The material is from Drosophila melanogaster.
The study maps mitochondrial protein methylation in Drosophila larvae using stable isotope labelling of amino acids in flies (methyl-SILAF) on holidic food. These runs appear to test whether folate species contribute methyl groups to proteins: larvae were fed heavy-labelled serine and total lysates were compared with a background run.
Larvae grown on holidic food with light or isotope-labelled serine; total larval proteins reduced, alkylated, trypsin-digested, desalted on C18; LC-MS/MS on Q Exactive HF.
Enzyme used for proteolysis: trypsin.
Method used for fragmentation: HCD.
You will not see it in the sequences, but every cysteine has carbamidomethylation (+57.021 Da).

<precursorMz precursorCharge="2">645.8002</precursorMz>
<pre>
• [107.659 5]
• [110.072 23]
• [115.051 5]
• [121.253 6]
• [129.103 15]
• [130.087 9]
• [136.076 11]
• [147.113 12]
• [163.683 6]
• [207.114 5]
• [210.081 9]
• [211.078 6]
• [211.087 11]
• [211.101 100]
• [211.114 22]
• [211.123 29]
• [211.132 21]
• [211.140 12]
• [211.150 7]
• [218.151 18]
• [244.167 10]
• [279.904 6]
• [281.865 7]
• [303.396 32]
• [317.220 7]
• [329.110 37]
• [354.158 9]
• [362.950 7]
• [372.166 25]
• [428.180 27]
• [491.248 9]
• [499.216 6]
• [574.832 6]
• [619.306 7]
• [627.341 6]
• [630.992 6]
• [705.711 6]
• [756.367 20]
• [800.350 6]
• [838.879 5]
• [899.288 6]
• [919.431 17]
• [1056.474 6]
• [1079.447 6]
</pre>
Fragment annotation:
* 147.113 = y1
* 491.248 = y4
* 619.306 = y5
* 756.367 = y6
* 919.431 = y7
* 372.166 = b3
* 800.350 = b6
* 129.103 = y1-H2O
* 130.087 = y1-NH3
* 354.158 = b3-H2O
* 499.216 = b8-H2O++
* 207.114 = a2
* 110.072 = immonium H
* 136.076 = immonium Y
Likeliest peptide: AYHYHQSQEK - secure, 99%
Modified residues: none
Molecular formula: C57H79N17O18
Calculated mass: 1289.5789 Da
Bonds covered: 5 of 9
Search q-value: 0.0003
Species: Drosophila melanogaster